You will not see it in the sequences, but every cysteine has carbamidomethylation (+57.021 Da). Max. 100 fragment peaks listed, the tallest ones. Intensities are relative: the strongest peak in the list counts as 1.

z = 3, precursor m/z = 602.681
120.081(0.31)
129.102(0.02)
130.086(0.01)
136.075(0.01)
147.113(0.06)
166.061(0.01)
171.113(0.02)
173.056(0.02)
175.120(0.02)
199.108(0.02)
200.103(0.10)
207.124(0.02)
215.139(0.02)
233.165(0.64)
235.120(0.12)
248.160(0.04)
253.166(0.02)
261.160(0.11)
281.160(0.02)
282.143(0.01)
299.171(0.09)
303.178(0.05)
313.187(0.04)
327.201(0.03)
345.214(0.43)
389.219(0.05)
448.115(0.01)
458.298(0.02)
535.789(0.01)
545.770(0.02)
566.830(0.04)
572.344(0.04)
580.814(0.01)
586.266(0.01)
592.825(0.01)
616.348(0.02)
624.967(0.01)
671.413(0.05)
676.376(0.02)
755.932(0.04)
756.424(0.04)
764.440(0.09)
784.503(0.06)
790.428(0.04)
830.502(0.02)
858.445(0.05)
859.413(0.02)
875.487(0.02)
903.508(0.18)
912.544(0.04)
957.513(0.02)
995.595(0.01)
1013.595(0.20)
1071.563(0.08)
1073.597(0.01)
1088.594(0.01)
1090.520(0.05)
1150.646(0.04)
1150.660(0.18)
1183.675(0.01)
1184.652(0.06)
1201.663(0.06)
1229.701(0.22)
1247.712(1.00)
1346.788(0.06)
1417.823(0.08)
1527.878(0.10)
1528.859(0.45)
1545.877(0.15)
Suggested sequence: FIQAVPHTQLVNIPTK - 99%
Matched intensity: 82%
Cleavages seen: 14 of 15
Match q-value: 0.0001
Precursor neutral mass: 1805.021 Da
Order not shown by the fragments: F1-I2
Annotated peaks: y1 at 147.11, y2 at 248.16, y3 at 345.21, y4 at 458.30, y5 at 572.34, y6 at 671.41, y7 at 784.50, y8 at 912.54, y9 at 1013.60, y10 at 1150.66, y11 at 1247.71, y12 at 1346.79, y13 at 1417.82, y14 at 1545.88, b2 at 261.16, b3 at 389.22, y1-H2O at 129.10, y1-NH3 at 130.09, y3-H2O at 327.20, y9-H2O at 995.60, y10-H2O²⁺ at 566.83, y11-H2O at 1229.70, y14-H2O at 1527.88, y14-NH3 at 1528.86, y14-H2O²⁺ at 764.44, a2 at 233.17, int. AV at 171.11, int. PT at 199.11, int. QA at 200.10, int. PH-CO at 207.12, int. PH at 235.12, int. QAV at 299.17, int. IQA at 313.19, int. PHTQLV at 676.38, imm(F) at 120.08

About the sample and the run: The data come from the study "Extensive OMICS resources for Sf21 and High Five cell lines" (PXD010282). Species in the dataset: Spodoptera frugiperda and Trichoplusia ni. Recorded for this sample: strain: High Five; material: cells; extract: tryptic peptides, high pH reversed-phase prefractionated; method: MaxQuant Andromeda peak list, HCD FTMS. Protease used: trypsin. Fragment peaks have been charge-reduced to 1+ wherever their charge could be determined.